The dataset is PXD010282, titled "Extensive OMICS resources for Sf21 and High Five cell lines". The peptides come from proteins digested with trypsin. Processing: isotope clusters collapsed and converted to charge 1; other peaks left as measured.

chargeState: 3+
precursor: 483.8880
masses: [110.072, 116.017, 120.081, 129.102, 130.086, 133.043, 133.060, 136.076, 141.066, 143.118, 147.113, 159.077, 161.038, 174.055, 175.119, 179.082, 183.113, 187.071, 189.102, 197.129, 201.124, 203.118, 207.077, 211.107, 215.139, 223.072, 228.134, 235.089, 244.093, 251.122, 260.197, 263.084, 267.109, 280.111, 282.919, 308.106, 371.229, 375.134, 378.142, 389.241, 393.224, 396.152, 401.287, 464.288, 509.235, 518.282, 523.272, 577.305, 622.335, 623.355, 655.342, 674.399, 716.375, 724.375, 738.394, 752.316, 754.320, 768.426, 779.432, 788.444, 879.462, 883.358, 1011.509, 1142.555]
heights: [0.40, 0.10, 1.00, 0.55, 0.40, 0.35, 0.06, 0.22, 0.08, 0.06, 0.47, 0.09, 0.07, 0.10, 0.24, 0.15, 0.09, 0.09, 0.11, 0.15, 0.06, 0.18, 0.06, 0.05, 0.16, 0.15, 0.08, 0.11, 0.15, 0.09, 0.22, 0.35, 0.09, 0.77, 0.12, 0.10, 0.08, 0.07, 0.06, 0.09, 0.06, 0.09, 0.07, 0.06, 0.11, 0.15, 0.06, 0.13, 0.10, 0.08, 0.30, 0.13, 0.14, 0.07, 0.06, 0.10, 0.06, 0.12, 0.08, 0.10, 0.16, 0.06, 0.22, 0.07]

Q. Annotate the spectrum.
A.
110.072  immonium H
120.081  immonium F
129.102  y1-H2O+
130.086  y1-NH3+
133.043  a1+
147.113  y1+
244.093  internal DQ
260.197  y2+
267.109  internal HE
280.111  a2+
308.106  b2+
371.229  y3-H2O+
375.134  internal MDQ
378.142  internal HEE-H2O
389.241  y3+
396.152  internal HEE
509.235  internal LHEE
518.282  y4+
655.342  y5+
768.426  y6+
879.462  y7-NH3+
1011.509  y8+
1142.555  y9+

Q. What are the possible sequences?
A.
- C[Carbamidomethyl]FMDQLHEELK, 99%

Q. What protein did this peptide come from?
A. ubiquitinyl hydrolase 1 (LOC118277299, A0A9R0DSU6, Spodoptera frugiperda), residues 252 to 262 (not unique: other genes encoding it, 2).